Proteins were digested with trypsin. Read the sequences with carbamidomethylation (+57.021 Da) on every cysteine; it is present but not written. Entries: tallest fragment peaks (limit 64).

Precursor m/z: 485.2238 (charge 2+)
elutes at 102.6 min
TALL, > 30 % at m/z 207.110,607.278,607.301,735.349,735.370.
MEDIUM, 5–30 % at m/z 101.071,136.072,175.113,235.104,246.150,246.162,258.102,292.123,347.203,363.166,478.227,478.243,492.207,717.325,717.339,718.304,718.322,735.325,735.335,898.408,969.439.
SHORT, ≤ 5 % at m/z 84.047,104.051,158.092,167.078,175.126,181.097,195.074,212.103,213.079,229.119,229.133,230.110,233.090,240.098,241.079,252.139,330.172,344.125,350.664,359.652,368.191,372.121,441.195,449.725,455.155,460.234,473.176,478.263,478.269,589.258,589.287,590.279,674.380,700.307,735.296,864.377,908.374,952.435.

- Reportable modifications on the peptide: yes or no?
  None to report.

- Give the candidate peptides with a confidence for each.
  AYQEMTAR - confident

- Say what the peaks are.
  101.071  imm. Q
104.051  imm. M
158.092  y1-17
207.110  a2
235.104  b2
330.172  y3-17
347.203  y3
363.166  b3
441.195  y7-17^2
460.234  y4-18
478.243  y4
492.207  b4
607.278  y5
717.339  y6-18
718.322  y6-17
735.349  y6
898.408  y7
969.439  prec

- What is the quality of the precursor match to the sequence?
  The error is -5.7 ppm relative to the theoretical m/z of 485.2266.

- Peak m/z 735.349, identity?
  Ion: y6. m/z: 735.349. Corresponds to the last 6 residues (QEMTAR), charge 1+.

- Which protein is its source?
  OriC activity response regulator (HK440_03015, A0A2T6NZ40, Helicobacter pylori), residues 110 to 117 (other genes whose proteins hold it: 31).

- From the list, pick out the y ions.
  y3, y4, y5, y6 and y7.